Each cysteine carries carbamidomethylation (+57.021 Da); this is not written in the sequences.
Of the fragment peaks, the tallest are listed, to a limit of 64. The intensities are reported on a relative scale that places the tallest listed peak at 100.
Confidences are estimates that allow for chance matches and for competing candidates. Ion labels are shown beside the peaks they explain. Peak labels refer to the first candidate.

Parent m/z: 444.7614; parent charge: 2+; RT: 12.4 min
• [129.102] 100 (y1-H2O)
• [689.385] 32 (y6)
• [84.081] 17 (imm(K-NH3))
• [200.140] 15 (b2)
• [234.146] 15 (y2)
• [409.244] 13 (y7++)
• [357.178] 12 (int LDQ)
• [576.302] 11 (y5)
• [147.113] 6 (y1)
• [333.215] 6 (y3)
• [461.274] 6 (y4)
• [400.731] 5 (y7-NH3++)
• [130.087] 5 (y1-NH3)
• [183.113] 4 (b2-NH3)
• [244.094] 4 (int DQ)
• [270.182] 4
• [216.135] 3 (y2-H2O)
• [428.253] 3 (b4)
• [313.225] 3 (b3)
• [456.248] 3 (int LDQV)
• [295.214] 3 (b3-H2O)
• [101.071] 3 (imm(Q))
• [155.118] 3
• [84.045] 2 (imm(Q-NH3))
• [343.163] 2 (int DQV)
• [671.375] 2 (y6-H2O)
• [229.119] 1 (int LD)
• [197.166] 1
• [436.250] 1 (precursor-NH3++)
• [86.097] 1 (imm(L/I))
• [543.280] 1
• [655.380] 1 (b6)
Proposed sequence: AKLDQVSK, probability 0.99
Precursor neutral mass: 887.508 Da
Order not shown by the fragments: none

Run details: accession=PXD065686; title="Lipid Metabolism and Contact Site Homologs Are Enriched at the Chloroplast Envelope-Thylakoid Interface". The sample was prepared from Lathyrus oleraceus. The sample: material: chloroplast membrane fraction; extract: sucrose gradient membrane fraction, in-gel tryptic digest. Digested with trypsin. Instrument: Orbitrap Eclipse.